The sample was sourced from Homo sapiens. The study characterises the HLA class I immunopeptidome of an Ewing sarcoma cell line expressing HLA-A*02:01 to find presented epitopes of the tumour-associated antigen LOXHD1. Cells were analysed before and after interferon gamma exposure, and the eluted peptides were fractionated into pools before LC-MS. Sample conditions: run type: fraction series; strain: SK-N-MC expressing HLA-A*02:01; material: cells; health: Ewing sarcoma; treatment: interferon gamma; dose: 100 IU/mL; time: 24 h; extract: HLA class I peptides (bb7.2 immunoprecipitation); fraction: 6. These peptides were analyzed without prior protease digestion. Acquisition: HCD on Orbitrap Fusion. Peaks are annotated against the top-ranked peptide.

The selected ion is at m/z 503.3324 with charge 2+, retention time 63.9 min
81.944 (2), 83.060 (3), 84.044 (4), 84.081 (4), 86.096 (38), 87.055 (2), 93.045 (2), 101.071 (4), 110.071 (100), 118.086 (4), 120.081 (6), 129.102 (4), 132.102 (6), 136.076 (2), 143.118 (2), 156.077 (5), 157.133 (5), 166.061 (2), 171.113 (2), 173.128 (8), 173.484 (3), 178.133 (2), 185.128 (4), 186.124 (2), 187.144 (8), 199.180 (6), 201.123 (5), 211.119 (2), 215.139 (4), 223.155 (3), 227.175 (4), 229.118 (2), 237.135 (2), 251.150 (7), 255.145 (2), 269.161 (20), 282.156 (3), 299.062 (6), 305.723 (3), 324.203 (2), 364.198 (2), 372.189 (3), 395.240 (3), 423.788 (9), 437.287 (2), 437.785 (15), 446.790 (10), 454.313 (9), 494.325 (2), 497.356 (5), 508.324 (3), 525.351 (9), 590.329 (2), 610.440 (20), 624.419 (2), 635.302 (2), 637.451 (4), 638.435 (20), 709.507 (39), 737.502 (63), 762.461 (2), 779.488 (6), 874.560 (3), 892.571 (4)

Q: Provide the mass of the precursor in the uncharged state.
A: 1004.650 Da, which is the difference m/z − 1.00728 multiplied by 2.

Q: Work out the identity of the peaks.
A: y1 +L = 132.10 | y2 +H = 269.16 | y7 = 779.49 | y8 +L = 892.57 | y8++ = 446.79 | b2 +LL = 227.18 | b4 +AR = 454.31 | b5 +A = 525.35 | b6 +L = 638.44 | b7 +V = 737.50 | b8 +H = 874.56 | b8++ = 437.79 | y2-H2O = 251.15 | y7-NH3 = 762.46 | b4-NH3 = 437.29 | b5-NH3 = 508.32 | a2 = 199.18 | a5 = 497.36 | a6 = 610.44 | a7 = 709.51 | precursor-H2O++ = 494.33 | int LA-CO = 157.13 | int LA = 185.13 | int VH = 237.14 | immonium L/I = 86.10 | immonium H = 110.07

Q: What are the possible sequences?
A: LLARALVHL
Match probability: 99%
Also possible: none

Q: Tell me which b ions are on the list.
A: b2, b4, b5, b6, b7 and b8.

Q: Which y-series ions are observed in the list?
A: y1, y2, y7 and y8.

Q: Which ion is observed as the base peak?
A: At m/z 110.071 the ion is immonium H, which denotes the immonium ion of histidine.

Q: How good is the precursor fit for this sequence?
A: +0.8 ppm, based on a calculated m/z of 503.3320.